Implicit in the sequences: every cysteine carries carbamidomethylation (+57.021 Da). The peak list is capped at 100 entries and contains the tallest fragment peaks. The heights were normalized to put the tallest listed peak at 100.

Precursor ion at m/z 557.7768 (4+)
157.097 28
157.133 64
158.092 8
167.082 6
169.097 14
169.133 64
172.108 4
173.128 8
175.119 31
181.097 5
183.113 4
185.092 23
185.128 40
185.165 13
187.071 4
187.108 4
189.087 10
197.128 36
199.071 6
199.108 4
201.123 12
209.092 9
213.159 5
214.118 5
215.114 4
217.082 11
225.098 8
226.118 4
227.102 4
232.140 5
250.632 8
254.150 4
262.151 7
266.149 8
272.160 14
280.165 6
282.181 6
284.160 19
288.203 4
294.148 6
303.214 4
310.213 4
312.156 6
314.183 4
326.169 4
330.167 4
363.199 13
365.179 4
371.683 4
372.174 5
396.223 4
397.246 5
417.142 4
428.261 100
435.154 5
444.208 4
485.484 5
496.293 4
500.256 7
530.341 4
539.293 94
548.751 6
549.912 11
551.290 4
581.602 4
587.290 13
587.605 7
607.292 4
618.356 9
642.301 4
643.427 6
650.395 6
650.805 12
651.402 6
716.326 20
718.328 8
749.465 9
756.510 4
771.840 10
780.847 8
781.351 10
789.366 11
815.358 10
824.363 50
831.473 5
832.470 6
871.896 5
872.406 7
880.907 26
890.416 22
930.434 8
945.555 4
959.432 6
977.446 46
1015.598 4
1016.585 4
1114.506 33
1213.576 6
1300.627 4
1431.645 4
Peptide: ALSPVLSEMSVHSTAMSHTSR (prob. 99%)
Modified residues: none
Chemical formula: C92H154N28O32S2
Monoisotopic mass: 2227.0725 Da
Precursor mass error: +2.5 ppm
Intensity explained: 69%
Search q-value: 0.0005
Protein: Neurofilament protein (NF220, Q25388)
Precursor neutral mass: 2227.078 Da
Explained peaks: {"175.119": "y1 +R", "262.151": "y2 +S", "363.199": "y3 +T", "500.256": "y4 +H", "250.632": "y4^2+", "587.290": "y5 +S", "294.148": "y5^2+", "718.328": "y6 +M", "789.366": "y7 +A", "890.416": "y8 +T", "977.446": "y9 +S", "1114.506": "y10 +H", "372.174": "y10^3+", "1213.576": "y11 +V", "607.292": "y11^2+", "650.805": "y12^2+ +S", "1431.645": "y13 +M", "716.326": "y13^2+", "780.847": "y14^2+ +E", "824.363": "y15^2+ +S", "549.912": "y15^3+", "880.907": "y16^2+ +L", "587.605": "y16^3+", "930.434": "y17^2+ +V", "185.128": "b2 +AL", "272.160": "b3 +S", "158.092": "y1-17", "872.406": "y8-18", "959.432": "y9-18", "548.751": "y10-18^2+", "771.840": "y14-18^2+", "815.358": "y15-18^2+", "871.896": "y16-18^2+", "254.150": "b3-18", "157.133": "a2", "157.097": "SP-28 internal", "167.082": "SP-18 internal", "169.097": "SV-18 internal", "169.133": "PV-28 internal", "173.128": "LS-28 internal", "183.113": "LS-18 internal", "185.092": "SP internal", "185.165": "VL-28 internal", "187.108": "SV internal", "189.087": "ST internal", "197.128": "PV internal", "199.071": "SE-18 internal", "201.123": "LS internal", "213.159": "VL internal", "217.082": "SE internal", "225.098": "HS internal", "266.149": "SPV-18 internal", "284.160": "SPV internal", "310.213": "PVL internal", "312.156": "LSE-18 internal", "330.167": "LSE internal", "397.246": "LSPV internal", "435.154": "SEMS internal", "781.351": "y14^2+ 13C"}

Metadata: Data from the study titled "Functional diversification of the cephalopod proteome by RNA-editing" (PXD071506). The study's record names Homo sapiens and Doryteuthis pealeii. The proteins were cleaved with trypsin. How were the spectra acquired? On Orbitrap Exploris 480, using HCD.